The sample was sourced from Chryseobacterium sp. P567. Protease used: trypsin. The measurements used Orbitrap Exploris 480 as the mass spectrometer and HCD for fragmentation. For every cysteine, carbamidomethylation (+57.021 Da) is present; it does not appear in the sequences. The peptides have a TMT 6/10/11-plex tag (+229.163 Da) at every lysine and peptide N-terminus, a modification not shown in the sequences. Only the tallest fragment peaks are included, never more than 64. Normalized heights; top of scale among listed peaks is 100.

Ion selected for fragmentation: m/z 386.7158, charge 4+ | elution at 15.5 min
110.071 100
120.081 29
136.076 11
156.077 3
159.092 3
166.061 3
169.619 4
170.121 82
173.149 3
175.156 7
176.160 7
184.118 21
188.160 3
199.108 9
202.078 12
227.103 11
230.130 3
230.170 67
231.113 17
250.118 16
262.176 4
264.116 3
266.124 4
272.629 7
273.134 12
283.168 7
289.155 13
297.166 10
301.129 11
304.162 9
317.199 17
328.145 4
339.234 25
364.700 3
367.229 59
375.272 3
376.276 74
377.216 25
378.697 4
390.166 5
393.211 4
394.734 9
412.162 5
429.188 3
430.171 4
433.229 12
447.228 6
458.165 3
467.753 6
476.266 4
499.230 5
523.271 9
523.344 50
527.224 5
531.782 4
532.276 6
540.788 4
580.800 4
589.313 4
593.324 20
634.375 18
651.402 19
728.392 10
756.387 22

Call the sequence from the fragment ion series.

The 4+ precursor ion, m/z 386.7158, has neutral mass 1542.834 Da.

Start at 19.018 (water plus a proton) and follow the y series from the C-terminus:
y1 376.276: +357.258 = K(+229.16)
y2 523.344: +147.068 = F
y3 651.402: +128.058 = Q
What remains between the final y ion and the whole peptide (MH+)? 892.44 = residues left unassigned

b ions: N-terminus first, starting mass one proton (1.007):
b1 367.229: +366.222 = H with the terminal +229.16
b3 593.324: +226.095 = maybe E + P; order not shown
b4 756.387: +163.063 = Y

b 756.387 plus y 651.402 differs from the neutral mass plus two protons by 137.06 = H

Partial sequence: H<226.095>YHQFK.

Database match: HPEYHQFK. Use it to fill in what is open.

226.095: PE, 226.095 by calculation
Total: 1542.835 Da calculated, 1542.834 Da from the precursor.

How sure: 99%
Peak identities: 376.276 -> y1; 523.344 -> y2; 262.176 -> y2^2; 651.402 -> y3; 394.734 -> y4^2; 476.266 -> y5^2; 540.788 -> y6^2; 589.313 -> y7^2; 393.211 -> y7^3; 367.229 -> b1; 184.118 -> b1^2; 593.324 -> b3; 297.166 -> b3^2; 756.387 -> b4; 378.697 -> b4^2; 447.228 -> b5^2; 634.375 -> y3-NH3; 467.753 -> y5-NH3^2; 531.782 -> y6-H2O^2; 532.276 -> y6-NH3^2; 580.800 -> y7-NH3^2; 339.234 -> a1; 728.392 -> a4; 199.108 -> int. PE-CO; 227.103 -> int. PE; 266.124 -> int. HQ; 273.134 -> int. YH-CO; 301.129 -> int. YH; 390.166 -> int. PEY; 412.162 -> int. EYH-H2O; 429.188 -> int. YHQ; 430.171 -> int. EYH; 527.224 -> int. PEYH; 110.071 -> immonium H; 120.081 -> immonium F; 136.076 -> immonium Y; 230.170 -> intact tag